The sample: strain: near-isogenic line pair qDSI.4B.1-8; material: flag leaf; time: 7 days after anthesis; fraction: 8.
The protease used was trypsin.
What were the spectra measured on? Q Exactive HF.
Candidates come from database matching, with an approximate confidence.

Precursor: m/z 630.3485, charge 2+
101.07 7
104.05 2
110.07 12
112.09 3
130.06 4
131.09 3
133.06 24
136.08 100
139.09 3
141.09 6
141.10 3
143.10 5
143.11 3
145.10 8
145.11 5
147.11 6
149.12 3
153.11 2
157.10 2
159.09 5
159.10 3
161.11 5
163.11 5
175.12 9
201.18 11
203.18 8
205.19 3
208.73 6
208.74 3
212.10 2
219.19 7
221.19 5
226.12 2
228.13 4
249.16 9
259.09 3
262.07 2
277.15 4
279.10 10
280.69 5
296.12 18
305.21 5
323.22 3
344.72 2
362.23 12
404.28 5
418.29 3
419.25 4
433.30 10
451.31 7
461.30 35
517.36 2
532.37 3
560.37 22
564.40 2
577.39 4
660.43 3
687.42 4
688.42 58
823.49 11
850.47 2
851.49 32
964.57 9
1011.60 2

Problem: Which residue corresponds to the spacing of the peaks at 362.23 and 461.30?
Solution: Observed difference: 99.07. Matching residue: valine (V). Residue mass: 99.07.

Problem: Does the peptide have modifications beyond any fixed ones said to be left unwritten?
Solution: Yes. Modification(s): an iTRAQ 8-plex tag on the N-terminus.

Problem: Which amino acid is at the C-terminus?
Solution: Asparagine, symbol N.

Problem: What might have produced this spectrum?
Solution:
* (+304.21)-GVVQYIYN 99%

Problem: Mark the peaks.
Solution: 101.07 = Imm-Q; 133.06 = y1; 136.08 = Imm-Y; 228.13 = VQ internal; 249.16 = YI-CO internal; 277.15 = YI internal; 279.10 = y2-NH3; 296.12 = y2; 305.21 = tag ion; 362.23 = b1; 433.30 = a2; 461.30 = b2; 532.37 = a3; 560.37 = b3; 660.43 = a4; 688.42 = b4; 823.49 = a5; 851.49 = b5; 964.57 = b6

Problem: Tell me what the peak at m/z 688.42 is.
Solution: You are looking at b4 at m/z 688.42, which corresponds to the first 4 residues (GVVQ), charge 1+.

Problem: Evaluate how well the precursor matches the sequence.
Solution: Error -3.2 ppm vs. calculated m/z 630.3505.

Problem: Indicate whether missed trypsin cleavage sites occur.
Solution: Count: 0.